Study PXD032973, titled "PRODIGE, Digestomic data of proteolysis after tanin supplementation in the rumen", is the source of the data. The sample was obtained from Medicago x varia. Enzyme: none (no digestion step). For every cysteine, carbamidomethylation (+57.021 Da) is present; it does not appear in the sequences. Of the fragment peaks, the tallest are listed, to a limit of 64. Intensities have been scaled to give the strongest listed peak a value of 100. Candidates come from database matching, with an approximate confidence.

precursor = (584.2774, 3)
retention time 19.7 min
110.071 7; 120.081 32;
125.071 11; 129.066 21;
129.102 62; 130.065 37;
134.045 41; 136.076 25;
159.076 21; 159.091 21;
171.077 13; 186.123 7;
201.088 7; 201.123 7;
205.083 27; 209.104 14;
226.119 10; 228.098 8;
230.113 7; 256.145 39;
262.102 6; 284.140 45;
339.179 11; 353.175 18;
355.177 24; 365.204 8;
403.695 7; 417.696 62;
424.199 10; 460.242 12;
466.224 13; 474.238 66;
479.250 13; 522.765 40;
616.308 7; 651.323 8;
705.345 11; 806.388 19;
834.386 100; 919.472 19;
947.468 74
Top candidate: AHRNPEEIPWASTGAD
Assignment confidence: 99%
Mods: none
Formula: C75H111N23O26
Error: +1.9 ppm
Cleavages seen: 11 of 15
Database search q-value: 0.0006
Precursor neutral mass: 1749.810 Da
Matched peaks:
- immonium H, 110.071
- internal GA, 129.066
- y1, 134.045
- internal AS, 159.076
- immonium W, 159.091
- y2, 205.083
- b2, 209.104
- internal TGA, 230.113
- internal PW-CO, 256.145
- y3, 262.102
- internal PW, 284.140
- b6^2, 353.175
- internal PWA, 355.177
- b3, 365.204
- b7^2, 417.696
- b8^2, 474.238
- b4, 479.250
- b9^2, 522.765
- b11^2, 651.323
- b6, 705.345
- a7, 806.388
- b7, 834.386
- a8, 919.472
- b8, 947.468